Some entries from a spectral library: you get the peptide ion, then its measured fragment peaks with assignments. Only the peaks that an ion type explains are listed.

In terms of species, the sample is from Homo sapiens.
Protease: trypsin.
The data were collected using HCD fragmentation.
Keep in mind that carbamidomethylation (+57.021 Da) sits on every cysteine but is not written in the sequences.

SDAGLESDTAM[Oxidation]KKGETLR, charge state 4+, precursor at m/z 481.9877
676.846 | 1000 <y12^2+>
203.066 | 959 <b2>
741.368 | 837 <y13^2+>
175.072 | 663 <a2>
644.847 | 388 <y12-CH4SO^2+>
709.369 | 366 <y13-CH4SO^2+>
575.817 | 339 <y10^2+>
102.055 | 334 <E immonium>
732.362 | 332 <y13-H2O^2+>
633.330 | 324 <y11^2+>
175.119 | 282 <y1>
575.319 | 257 <y5>
242.150 | 180 <int(AGL)>
543.818 | 179 <y10-CH4SO^2+>
525.293 | 174 <y9^2+>
826.421 | 164 <y15^2+>
703.411 | 154 <y6>
244.093 | 146 <int(DAG)>
551.284 | 143 <y15^3+>
557.300 | 122 <y5-H2O>
532.275 | 113 <y14^3+>
274.104 | 112 <b3>
331.125 | 111 <b4>
313.114 | 108 <b4-H2O>
667.842 | 107 <y12-H2O^2+>
494.581 | 99 <y13^3+>
797.911 | 99 <y14^2+>
489.774 | 95 <y8^2+>
451.566 | 95 <y12^3+>
Estimated confidence: very high